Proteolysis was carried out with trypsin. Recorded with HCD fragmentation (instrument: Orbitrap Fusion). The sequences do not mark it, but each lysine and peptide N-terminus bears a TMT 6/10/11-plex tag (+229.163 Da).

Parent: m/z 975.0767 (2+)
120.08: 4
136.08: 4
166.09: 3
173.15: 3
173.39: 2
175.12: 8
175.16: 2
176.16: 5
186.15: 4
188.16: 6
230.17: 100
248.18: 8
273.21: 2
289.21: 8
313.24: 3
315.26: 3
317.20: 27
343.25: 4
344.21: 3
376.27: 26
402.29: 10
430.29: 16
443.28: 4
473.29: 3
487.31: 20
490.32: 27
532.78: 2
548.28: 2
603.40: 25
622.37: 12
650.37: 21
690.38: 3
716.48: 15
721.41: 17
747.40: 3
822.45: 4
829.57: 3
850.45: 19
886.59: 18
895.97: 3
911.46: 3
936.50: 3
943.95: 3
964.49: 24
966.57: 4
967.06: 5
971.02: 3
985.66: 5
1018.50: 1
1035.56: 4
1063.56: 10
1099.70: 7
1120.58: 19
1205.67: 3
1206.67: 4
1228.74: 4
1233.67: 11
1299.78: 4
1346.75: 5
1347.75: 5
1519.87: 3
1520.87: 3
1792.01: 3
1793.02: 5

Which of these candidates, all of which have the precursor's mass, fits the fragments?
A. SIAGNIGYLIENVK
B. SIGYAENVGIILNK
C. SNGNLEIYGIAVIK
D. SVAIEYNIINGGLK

B - SIGYAENVGIILNK.

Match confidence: very strong
Labelled peaks:
  376.27 y1 +K
  490.32 y2 +N
  603.40 y3 +L
  716.48 y4 +I
  829.57 y5 +I
  886.59 y6 +G
  985.66 y7 +V
  1099.70 y8 +N
  1228.74 y9 +E
  1299.78 y10 +A
  1519.87 y12 +GY
  317.20 b1 +S
  430.29 b2 +I
  487.31 b3 +G
  650.37 b4 +Y
  721.41 b5 +A
  850.45 b6 +E
  964.49 b7 +N
  1063.56 b8 +V
  1120.58 b9 +G
  1233.67 b10 +I
  1346.75 b11 +I
  473.29 y2-NH3
  289.21 a1
  402.29 a2
  622.37 a4
  822.45 a6
  936.50 a7
  1035.56 a8
  1205.67 a10
  966.57 parent-NH3(2+)
  136.08 immonium Y
  230.17 tag ion
  967.06 parent-NH3(2+)+i
  1206.67 a10+i
  1347.75 b11+i
  1520.87 y12+i